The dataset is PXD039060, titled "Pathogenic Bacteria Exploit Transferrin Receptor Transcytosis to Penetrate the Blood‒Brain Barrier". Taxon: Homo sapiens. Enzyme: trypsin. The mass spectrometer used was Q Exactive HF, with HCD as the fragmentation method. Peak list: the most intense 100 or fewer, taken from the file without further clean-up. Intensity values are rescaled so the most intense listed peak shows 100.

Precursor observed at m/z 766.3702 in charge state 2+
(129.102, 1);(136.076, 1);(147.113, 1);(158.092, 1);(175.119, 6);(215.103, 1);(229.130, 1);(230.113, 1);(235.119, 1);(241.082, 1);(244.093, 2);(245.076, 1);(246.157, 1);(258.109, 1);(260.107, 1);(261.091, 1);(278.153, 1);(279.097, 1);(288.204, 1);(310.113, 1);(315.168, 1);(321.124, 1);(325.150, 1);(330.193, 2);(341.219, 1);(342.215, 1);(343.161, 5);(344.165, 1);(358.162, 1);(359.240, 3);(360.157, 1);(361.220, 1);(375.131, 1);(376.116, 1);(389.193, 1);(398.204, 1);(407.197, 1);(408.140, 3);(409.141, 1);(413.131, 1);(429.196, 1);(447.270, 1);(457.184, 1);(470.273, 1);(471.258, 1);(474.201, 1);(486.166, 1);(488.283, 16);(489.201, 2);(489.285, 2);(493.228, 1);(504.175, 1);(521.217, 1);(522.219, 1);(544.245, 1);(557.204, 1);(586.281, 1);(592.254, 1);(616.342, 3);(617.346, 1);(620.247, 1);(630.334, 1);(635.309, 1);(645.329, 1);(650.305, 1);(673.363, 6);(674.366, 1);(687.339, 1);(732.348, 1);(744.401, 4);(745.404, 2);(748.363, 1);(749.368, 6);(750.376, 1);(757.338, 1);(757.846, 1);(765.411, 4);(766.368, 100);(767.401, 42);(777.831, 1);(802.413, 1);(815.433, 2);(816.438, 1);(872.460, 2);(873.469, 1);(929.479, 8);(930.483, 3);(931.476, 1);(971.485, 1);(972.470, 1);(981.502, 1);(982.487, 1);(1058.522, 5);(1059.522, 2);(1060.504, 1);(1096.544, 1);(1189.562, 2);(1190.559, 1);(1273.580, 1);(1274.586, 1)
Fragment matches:
y1 +R	175.119
y3 +SV	361.220
y6 +PSA	616.342
y7 +G	673.363
y8 +A	744.401
y9 +A	815.433
y10 +G	872.460
y11 +G	929.479
y12 +E	1058.522
y13 +M	1189.562
b2 +VD	215.103
b3 +Q	343.161
b4 +M	474.201
y1-NH3	158.092
y13-H2O++	586.281
y14-H2O++	650.305
b3-H2O	325.150
a3	315.168
parent++	766.368
int EGG	244.093
int DQM	375.131
int DQME	504.175
b3 iso1	344.165
y6 iso1	617.346
y7 iso1	674.366
y8 iso1	745.404
y9 iso1	816.438
y10 iso1	873.469
y11 iso1	930.483
y12 iso1	1059.522
y13 iso1	1190.559
Sequence: VDQMEGGAAGPSASVR
Chance of being right: 0.90
Other contenders: nothing close
Elemental formula: C61H102N20O24S
Share of listed intensity explained: 57%
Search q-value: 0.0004
From protein: SUN domain-containing protein 1 (SUN1, O94901)
Location: 397-412
Residues the ladder does not order: V1-D2, P11-A13, S14-V15